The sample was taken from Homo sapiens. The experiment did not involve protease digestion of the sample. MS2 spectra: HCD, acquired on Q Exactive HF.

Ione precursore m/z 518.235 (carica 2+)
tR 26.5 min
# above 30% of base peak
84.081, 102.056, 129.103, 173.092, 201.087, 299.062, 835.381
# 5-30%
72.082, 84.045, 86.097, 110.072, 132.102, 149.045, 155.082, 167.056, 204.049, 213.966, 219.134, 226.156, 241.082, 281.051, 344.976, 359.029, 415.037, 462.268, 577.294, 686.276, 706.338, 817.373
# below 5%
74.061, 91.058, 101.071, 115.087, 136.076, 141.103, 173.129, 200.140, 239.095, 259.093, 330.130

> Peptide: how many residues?
Residue count: 9.

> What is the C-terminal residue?
Leucine or isoleucine, L/I.

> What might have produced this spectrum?
AEEEDRSSL, 0.99

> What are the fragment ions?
{"Imm-E-H2O": 84.045, "Imm-L/I": 86.097, "Imm-E": 102.056, "y1": 132.102, "a2": 173.092, "b2": 201.087, "y2": 219.134, "int(EE-H2O)": 241.082, "int(EE)": 259.093, "b3": 330.130, "y4": 462.268, "y5": 577.294, "y6": 706.338, "y7-H2O": 817.373, "y7": 835.381}